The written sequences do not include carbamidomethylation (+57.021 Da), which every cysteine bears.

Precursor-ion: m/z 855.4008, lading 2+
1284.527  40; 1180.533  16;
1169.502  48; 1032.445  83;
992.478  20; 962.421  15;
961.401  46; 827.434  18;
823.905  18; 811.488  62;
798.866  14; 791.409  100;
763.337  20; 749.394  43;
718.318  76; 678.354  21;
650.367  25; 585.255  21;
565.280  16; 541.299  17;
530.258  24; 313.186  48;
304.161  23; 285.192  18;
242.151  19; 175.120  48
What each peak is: y1+ +R 175.120; y2+ +E 304.161; y4+ +PE 530.258; y6+ +GM 718.318; y8+ +QD 961.401; y9+ +A 1032.445; y10+ +H 1169.502; y10++ 585.255; y11+ +D 1284.527; y14++ +GAL 763.337; y15++ +A 798.866; b3+ +IAG 242.151; b4+ +A 313.186; b6+ +LD 541.299; b7+ +H 678.354; b8+ +A 749.394; b10+ +QD 992.478; b12+ +GM 1180.533; a4+ 285.192
Suggested sequence: IAGALDHAQDGMPEER, probability 99%
Modified residues: none
Chemical formula: C70H112N22O26S
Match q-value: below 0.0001
Protein match: Coenzyme A biosynthesis bifunctional protein CoaBC (coaBC, A1B934)
Protein's organism: Paracoccus denitrificans
Precursor neutral mass: 1708.787 Da
Residues whose order the peaks leave open: Q9-D10, G11-M12, P13-E14

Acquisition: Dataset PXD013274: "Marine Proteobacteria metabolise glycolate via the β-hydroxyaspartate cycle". The sample was obtained from Paracoccus denitrificans PD1222. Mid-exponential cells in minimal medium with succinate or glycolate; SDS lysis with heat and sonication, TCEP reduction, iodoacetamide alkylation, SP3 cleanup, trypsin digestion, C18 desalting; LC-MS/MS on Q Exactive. Recorded for this sample: strain: PD1222; material: cells; time: mid-exponential phase; extract: SDS lysate, tryptic peptides (SP3). enzyme=trypsin. Spectra were acquired on Q Exactive.